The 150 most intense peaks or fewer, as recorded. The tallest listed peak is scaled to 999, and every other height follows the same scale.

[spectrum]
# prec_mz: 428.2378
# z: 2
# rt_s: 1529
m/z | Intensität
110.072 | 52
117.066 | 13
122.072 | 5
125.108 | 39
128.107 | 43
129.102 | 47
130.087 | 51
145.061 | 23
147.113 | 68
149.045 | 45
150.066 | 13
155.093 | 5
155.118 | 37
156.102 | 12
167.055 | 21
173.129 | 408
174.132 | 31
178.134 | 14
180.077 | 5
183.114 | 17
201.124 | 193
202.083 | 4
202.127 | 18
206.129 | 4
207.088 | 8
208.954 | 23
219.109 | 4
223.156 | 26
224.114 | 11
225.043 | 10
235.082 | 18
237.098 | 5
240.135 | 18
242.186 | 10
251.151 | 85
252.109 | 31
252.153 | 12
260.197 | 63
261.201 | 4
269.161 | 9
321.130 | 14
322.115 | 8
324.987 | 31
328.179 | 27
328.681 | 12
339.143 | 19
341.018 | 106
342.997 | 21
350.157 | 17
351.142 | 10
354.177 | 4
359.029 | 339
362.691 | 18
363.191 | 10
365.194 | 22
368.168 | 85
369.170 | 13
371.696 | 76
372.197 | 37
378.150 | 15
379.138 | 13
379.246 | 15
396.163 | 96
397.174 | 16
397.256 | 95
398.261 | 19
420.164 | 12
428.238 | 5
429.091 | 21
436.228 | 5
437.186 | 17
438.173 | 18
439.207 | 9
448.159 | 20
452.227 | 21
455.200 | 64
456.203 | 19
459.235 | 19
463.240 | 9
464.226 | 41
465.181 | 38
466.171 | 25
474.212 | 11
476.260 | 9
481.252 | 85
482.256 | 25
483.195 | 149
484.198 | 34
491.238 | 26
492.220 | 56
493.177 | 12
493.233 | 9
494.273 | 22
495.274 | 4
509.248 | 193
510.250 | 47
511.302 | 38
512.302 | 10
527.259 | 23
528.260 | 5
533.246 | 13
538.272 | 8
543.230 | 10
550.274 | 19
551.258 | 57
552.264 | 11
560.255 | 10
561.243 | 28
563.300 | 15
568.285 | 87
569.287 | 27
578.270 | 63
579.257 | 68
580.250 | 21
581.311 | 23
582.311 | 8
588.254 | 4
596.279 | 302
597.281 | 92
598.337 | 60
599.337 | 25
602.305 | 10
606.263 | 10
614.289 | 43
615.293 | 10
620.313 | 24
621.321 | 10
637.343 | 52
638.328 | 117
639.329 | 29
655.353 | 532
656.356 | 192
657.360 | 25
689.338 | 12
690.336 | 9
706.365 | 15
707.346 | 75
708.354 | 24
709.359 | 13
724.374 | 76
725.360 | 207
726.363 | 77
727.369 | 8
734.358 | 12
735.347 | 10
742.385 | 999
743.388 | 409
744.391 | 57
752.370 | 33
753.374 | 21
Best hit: ISGSNHLK (almost certain)
Modified residues: none
Theoretical neutral mass: 854.4610 Da
Precursor mass error: +0.0 ppm
Protein: T-box transcription factor TBX22 (TBX22, Q9Y458)
Precursor neutral mass: 854.461 Da
Peak assignments: immonium H at 110.072, int. SG-CO at 117.066, y1-H2O+ at 129.102, y1-NH3+ at 130.087, int. SG at 145.061, y1+ at 147.113, a2+ at 173.129, a2+ iso1 at 174.132, b2-H2O+ at 183.114, b2+ at 201.124, int. SN at 202.083, b2+ iso1 at 202.127, int. HL-CO at 223.156, int. NH-CO at 224.114, b3-H2O+ at 240.135, y2-H2O+ at 242.186, int. HL at 251.151, int. NH at 252.109, int. HL iso1 at 252.153, y2+ at 260.197, y2+ iso1 at 261.201, int. SNH-H2O at 321.130, y6++ at 328.179, y6++ iso1 at 328.681, int. SNH at 339.143, y7-H2O++ at 362.691, y7-H2O++ iso1 at 363.191, int. NHL at 365.194, y7++ at 371.696, y7++ iso1 at 372.197, y3-H2O+ at 379.246, int. GSNH at 396.163, y3+ at 397.256, y3+ iso1 at 398.261, p++ at 428.238, int. SNHL at 452.227, y4-NH3+ at 494.273, y4-NH3+ iso1 at 495.274, y4+ at 511.302, y4+ iso1 at 512.302, a6+ at 568.285, a6+ iso1 at 569.287, b6-H2O+ at 578.270, b6-NH3+ at 579.257, b6+ at 596.279, b6+ iso1 at 597.281, y5+ at 598.337, y5+ iso1 at 599.337, y6-H2O+ at 637.343, y6-NH3+ at 638.328, y6-NH3+ iso1 at 639.329, y6+ at 655.353, y6+ iso1 at 656.356, y6+ iso2 at 657.360, y7-H2O+ at 724.374, y7-NH3+ at 725.360, y7-NH3+ iso1 at 726.363, y7-NH3+ iso2 at 727.369, y7+ at 742.385, y7+ iso1 at 743.388, y7+ iso2 at 744.391

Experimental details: Material from Homo sapiens was analysed. Peptides were fragmented with HCD.